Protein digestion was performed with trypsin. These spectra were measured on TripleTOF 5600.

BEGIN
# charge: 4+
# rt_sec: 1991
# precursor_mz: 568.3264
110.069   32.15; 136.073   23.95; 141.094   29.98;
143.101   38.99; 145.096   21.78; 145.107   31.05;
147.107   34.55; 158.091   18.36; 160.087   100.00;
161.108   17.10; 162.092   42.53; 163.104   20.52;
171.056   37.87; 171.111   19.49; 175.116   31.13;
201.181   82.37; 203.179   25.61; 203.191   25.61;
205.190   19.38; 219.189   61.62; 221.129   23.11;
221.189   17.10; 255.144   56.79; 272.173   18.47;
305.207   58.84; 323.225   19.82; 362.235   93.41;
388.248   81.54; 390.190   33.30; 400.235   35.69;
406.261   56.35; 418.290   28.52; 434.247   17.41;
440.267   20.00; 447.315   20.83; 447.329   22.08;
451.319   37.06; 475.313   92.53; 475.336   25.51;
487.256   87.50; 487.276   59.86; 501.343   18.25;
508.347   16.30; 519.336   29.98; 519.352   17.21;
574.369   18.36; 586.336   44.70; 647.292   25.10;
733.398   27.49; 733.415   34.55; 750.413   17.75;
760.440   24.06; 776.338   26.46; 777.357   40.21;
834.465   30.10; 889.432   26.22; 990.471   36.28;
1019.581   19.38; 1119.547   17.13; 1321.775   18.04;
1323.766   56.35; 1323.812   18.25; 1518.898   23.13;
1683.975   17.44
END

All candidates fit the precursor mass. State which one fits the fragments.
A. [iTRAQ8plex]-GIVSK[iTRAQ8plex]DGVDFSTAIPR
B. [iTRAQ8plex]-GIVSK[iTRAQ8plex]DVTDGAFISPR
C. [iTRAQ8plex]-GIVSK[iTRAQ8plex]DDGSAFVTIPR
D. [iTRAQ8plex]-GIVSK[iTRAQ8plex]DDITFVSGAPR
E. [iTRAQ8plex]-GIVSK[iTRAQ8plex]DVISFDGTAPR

Select D ([iTRAQ8plex]-GIVSK[iTRAQ8plex]DDITFVSGAPR).

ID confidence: 0.99
Fragment matches: y1 175.116, y2 272.173, y4 400.235, y5 487.256, y6 586.336, y7 733.398, b1 362.235, b2 475.313, b7 1323.766, y1-NH3 158.091, y2-NH3 255.144, b9-H2O++ 760.440, b10-NH3++ 834.465, a2 447.329